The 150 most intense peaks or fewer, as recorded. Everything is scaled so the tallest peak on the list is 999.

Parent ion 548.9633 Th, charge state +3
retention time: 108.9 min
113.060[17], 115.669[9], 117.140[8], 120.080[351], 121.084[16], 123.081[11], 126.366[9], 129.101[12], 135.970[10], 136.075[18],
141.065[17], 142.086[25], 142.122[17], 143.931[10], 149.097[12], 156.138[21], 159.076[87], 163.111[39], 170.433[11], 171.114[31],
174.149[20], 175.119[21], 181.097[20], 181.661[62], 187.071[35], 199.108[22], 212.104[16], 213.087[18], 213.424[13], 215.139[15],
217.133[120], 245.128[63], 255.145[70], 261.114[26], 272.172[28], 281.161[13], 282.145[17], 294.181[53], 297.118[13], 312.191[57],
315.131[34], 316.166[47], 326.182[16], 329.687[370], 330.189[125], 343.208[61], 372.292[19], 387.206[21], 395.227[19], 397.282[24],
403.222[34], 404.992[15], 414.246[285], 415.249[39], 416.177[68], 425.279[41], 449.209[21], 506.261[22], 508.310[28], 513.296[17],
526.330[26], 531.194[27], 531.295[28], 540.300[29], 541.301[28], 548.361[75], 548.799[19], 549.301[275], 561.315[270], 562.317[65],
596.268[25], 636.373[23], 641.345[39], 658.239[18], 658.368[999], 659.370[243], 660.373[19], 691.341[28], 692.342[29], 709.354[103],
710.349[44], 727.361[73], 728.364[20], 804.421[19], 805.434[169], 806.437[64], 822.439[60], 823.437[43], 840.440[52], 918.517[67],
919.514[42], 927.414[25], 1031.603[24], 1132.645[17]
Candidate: DAQTPTLLFPFAAPR (99%)
Mods: none; Calculated mass: 1643.8671 Da; Precursor error: +0.6 ppm; Bonds covered: 13 of 14; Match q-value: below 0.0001; Taxon: Mycobacterium tuberculosis; Neutral mass: 1643.868 Da
Ion assignments: 120.08 imm(F) | 121.08 imm(F) M+1 | 159.08 a2 | 171.11 int(TP-CO) | 175.12 y1 | 181.10 int(TP-H2O) | 187.07 b2 | 199.11 int(TP) | 215.14 int(TL) | 217.13 int(FP-CO) | 245.13 int(FP) | 255.15 y2-NH3 | 272.17 y2 | 281.16 y5 2+ | 294.18 int(PTL-H2O) | 297.12 b3-H2O | 312.19 int(PTL) | 315.13 b3 | 316.17 int(PFA) | 326.18 y3-NH3 | 329.69 y6 2+ | 330.19 y6 2+ M+1 | 343.21 y3 | 403.22 y7 2+ | 414.25 y4 | 415.25 y4 M+1 | 416.18 b4 | 425.28 int(PTLL) | 561.32 y5 | 562.32 y5 M+1 | 596.27 b6-H2O | 641.35 y6-NH3 | 658.37 y6 | 659.37 y6 M+1 | 660.37 y6 M+2 | 709.35 b7-H2O | 727.36 b7 | 728.36 b7 M+1 | 805.43 y7 | 806.44 y7 M+1 | 822.44 b8-H2O | 823.44 b8-H2O M+1 | 840.44 b8 | 918.52 y8 | 919.51 y8 M+1 | 1031.60 y9 | 1132.65 y10

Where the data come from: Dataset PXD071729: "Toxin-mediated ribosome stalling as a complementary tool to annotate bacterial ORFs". The sample was taken from Mycobacterium tuberculosis H37Rv. The study uses induction of the ribosome-stalling toxin VapC4 in Mycobacterium tuberculosis to find newly synthesized proteins and help annotate open reading frames. A vapC4 expression plasmid was induced (or not) with anhydrotetracycline in a parental strain and a vapBC4 deletion strain, and nascent proteins were labelled and enriched. For digestion, trypsin was used. Acquisition instrument: Orbitrap Eclipse.